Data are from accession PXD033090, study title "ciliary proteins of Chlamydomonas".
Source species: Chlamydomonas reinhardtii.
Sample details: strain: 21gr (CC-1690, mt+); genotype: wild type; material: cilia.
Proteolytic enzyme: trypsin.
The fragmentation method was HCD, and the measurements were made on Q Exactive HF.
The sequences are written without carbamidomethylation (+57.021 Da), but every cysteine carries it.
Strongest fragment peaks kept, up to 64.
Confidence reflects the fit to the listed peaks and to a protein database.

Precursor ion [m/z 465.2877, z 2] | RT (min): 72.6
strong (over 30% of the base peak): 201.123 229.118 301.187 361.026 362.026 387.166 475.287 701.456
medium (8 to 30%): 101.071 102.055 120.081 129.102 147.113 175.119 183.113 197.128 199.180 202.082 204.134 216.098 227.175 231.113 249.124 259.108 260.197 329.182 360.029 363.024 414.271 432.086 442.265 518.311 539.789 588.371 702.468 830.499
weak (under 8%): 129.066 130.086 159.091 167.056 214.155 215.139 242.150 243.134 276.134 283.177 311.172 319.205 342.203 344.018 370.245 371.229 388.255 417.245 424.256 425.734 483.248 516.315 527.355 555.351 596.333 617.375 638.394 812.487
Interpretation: VELLSQLK 0.99
Mods: none
Molecular formula: C42H76N10O13
Monoisotopic mass: 928.5593 Da
Mass error: +1.6 ppm
Explained intensity: 44%
Bonds covered: 7 of 7
From protein: EF-hand domain-containing protein (CHLRE_10g466650v5, A8I1S7)
Explained peaks: 201.123 (a2); 229.118 (b2); 701.456 (y6); 475.287 (y4); 588.371 (y5); 101.071 (imm. Q); 260.197 (y2); 830.499 (y7); 329.182 (internal LSQ); 129.102 (y1-H2O); 147.113 (y1); 102.055 (imm. E); 442.265 (internal LLSQ); 371.229 (y3-NH3); 130.086 (y1-NH3); 342.203 (b3); 370.245 (y3-H2O); 812.487 (y7-H2O); 311.172 (internal LSQ-H2O); 388.255 (y3)